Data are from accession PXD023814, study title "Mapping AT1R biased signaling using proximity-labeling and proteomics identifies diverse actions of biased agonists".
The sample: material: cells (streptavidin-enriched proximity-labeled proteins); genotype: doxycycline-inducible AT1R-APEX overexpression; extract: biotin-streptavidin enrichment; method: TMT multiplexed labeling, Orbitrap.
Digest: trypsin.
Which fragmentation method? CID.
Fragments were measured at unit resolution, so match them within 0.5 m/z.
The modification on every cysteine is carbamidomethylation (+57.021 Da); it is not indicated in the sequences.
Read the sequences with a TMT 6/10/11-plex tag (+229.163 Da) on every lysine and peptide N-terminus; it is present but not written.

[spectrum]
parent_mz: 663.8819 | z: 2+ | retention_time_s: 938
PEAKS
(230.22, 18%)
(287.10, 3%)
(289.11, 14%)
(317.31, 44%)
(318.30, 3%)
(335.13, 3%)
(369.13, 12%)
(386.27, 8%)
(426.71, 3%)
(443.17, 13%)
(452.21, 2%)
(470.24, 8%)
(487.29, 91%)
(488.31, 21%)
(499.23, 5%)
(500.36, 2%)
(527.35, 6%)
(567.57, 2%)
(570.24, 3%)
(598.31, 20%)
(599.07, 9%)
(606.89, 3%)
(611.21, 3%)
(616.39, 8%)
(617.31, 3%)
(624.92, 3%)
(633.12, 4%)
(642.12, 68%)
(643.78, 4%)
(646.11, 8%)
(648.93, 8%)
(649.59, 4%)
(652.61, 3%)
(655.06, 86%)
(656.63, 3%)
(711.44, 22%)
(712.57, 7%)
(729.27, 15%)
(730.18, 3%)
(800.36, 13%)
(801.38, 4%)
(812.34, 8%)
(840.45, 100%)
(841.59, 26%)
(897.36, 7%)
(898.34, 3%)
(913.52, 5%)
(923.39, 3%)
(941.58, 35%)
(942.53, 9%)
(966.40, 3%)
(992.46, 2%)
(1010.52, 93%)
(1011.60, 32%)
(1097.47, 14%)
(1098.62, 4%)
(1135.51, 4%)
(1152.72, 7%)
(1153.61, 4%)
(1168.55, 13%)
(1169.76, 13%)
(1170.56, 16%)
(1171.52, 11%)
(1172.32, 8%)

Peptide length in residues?
Its length is 10 residues.

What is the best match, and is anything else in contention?
1) SPLALETPNR (prob. 99%)

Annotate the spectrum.
  289.11 y2
  317.31 b1
  369.13 y3-NH3
  470.24 y4-NH3
  487.29 y4
  488.31 y4 M+1
  499.23 a3
  527.35 b3
  570.24 a4
  598.31 b4
  616.39 y5
  617.31 y5 M+1
  655.06 prec-H2O^2
  711.44 b5
  712.57 b5 M+1
  729.27 y6
  730.18 y6 M+1
  800.36 y7
  801.38 y7 M+1
  840.45 b6
  841.59 b6 M+1
  941.58 b7
  942.53 b7 M+1
  992.46 y9-H2O
  1010.52 y9
  1011.60 y9 M+1
  1135.51 b9-NH3
  1152.72 b9
  1153.61 b9 M+1

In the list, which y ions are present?
y2, y4, y5, y6, y7 and y9.

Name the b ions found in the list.
b1, b3, b4, b5, b6, b7 and b9.

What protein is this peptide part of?
Terminal uridylyltransferase 4 (TUT4, Q5TAX3), residues 617 to 626.

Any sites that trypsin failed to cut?
Missed sites: 0.